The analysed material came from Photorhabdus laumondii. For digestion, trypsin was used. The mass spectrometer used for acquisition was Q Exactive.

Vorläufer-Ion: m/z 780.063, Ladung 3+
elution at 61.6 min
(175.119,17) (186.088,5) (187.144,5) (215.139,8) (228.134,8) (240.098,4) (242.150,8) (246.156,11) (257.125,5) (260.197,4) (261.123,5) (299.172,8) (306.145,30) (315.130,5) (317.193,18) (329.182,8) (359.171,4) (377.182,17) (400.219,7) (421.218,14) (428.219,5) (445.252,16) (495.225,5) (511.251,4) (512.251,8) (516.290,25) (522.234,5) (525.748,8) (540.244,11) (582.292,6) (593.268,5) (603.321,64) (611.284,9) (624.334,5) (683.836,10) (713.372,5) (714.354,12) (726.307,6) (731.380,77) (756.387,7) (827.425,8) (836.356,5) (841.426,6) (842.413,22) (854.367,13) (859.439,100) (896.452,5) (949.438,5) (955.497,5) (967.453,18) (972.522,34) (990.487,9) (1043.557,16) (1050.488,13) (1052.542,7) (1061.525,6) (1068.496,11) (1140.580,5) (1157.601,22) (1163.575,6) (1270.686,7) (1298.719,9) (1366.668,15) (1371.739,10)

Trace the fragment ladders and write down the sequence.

The precursor at m/z 780.063, charge 3+, has a neutral mass of 2337.167 Da.

y series, reading in from the C-terminus, initial value water plus a proton (19.018):
y1 175.119: +156.101 = R
y2 246.156: +71.037 = A
y3 317.193: +71.037 = A
y4 445.252: +128.059 = Q
y5 516.290: +71.038 = A
y6 603.321: +87.031 = S
y7 731.380: +128.059 = Q
y8 859.439: +128.059 = Q
y9 972.522: +113.083 = L/I
y10 1043.557: +71.035 = A
y11 1157.601: +114.044 = N
y12 1270.686: +113.085 = L/I
y13 1371.739: +101.053 = T
Gap between the last y ion and the whole peptide (MH+): 966.44 = a gap, not read here

b series (read from the N-terminus; start 1.007, a proton):
b 306.145: +305.138 = a gap, not read here
b 377.182: +71.037 = A
b 540.244: +163.062 = Y
b 611.284: +71.040 = A
b 726.307: +115.023 = D
b 854.367: +128.060 = Q
b 967.453: +113.086 = L/I
b 1068.496: +101.043 = T
b 1366.668: +298.172 = a gap, not read here

Together the steps give <gap 305.138>AYADQLTLNALQQSAQAAR, with each open stretch written as its mass. Each L may be isoleucine.

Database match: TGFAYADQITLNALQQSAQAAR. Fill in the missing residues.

305.138: TGF, 305.138 by calculation
Total: 2337.171 Da calculated, 2337.167 Da from the precursor.

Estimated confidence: 99%
Matched peaks: 175.119 y1, 186.088 int(NA), 187.144 int(IT-28), 215.139 int(IT), 228.134 int(LN), 242.150 int(QI), 246.156 y2, 257.125 int(QQ), 299.172 int(LNA), 306.145 b3, 315.130 int(ADQ), 317.193 y3, 329.182 int(TLN), 359.171 b4-18, 377.182 b4, 400.219 int(TLNA), 421.218 y8-18(2+), 428.219 int(ADQI), 445.252 y4, 512.251 a5, 516.290 y5, 522.234 b5-18, 540.244 b5, 593.268 b6-18, 603.321 y6, 611.284 b6, 713.372 y7-18, 714.354 y7-17, 726.307 b7, 731.380 y7, 836.356 b8-18, 841.426 y8-18, 842.413 y8-17, 854.367 b8, 859.439 y8, 949.438 b9-18, 955.497 y9-17, 967.453 b9, 972.522 y9, 1043.557 y10, 1050.488 b10-18, 1068.496 b10, 1140.580 y11-17, 1157.601 y11, 1163.575 b11-18, 1270.686 y12, 1366.668 b13, 1371.739 y13